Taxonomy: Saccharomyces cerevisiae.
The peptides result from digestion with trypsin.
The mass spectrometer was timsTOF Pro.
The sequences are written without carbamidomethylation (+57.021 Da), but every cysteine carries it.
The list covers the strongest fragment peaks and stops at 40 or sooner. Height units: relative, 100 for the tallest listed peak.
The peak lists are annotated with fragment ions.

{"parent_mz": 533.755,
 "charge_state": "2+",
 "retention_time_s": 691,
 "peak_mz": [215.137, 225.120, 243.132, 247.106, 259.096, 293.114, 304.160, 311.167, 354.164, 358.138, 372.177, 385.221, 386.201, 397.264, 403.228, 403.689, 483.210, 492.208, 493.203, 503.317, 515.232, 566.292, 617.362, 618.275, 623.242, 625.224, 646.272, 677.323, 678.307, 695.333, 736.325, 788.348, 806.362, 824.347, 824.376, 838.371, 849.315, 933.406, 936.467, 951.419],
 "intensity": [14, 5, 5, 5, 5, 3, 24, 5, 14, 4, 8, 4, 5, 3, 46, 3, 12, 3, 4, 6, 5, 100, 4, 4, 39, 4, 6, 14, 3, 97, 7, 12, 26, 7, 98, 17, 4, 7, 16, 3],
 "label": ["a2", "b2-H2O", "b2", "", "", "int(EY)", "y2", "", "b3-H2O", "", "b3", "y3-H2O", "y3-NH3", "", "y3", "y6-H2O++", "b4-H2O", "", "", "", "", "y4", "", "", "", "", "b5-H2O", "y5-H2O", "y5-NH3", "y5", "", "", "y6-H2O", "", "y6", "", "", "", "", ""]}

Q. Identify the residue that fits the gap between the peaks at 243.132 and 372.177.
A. Gap of 129.045 observed, consistent with residue mass 129.043 for glutamate (E).

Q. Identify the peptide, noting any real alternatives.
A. ELEEYVER
Confidence: 0.99
Competing matches: -